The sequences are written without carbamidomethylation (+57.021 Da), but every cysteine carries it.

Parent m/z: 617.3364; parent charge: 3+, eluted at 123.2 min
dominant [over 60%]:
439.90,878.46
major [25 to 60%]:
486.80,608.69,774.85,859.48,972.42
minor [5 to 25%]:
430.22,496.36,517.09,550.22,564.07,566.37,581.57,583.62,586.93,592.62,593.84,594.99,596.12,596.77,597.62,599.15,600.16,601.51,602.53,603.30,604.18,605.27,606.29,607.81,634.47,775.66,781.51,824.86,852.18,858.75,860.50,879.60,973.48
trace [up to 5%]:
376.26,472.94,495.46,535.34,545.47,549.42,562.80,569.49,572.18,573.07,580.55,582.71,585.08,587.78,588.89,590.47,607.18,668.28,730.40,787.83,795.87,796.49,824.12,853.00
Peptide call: CVPIIFEIPFNPIYK 0.99
PTMs: only the fixed ones; Chemical formula: C91H136N18O21S; Theoretical neutral mass: 1848.9848 Da; Mass error: +1.4 ppm; Matched intensity: 48%; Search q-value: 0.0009; Protein match: Exportin-T (LOS1, P33418); Protein positions: 1000-1014; Protein's organism: Saccharomyces cerevisiae; Precursor neutral mass: 1848.987 Da
Annotation: 878.46 -> y(7); 439.90 -> y(7)(2+); 859.48 -> b(7); 486.80 -> b(8)(2+); 972.42 -> b(8); 608.69 -> b(10)(2+); 879.60 -> y(7) isotope; 430.22 -> b(7)(2+); 860.50 -> b(7) isotope; 973.48 -> b(8) isotope; 496.36 -> y(8)(2+); 781.51 -> y(6); 730.40 -> b(6)

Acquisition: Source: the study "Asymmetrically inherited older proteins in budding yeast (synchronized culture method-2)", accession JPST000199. The sample is from Saccharomyces cerevisiae. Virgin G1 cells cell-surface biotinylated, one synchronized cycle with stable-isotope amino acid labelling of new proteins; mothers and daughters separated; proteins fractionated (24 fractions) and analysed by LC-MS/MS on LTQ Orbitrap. Recorded for this sample: run type: fraction series; material: daughter cells; time: one synchronized cell cycle from virgin G1 cells; fraction: 9. The proteins were cleaved with trypsin. Acquired on LTQ Orbitrap. Fragment m/z values are accurate only to about 0.5.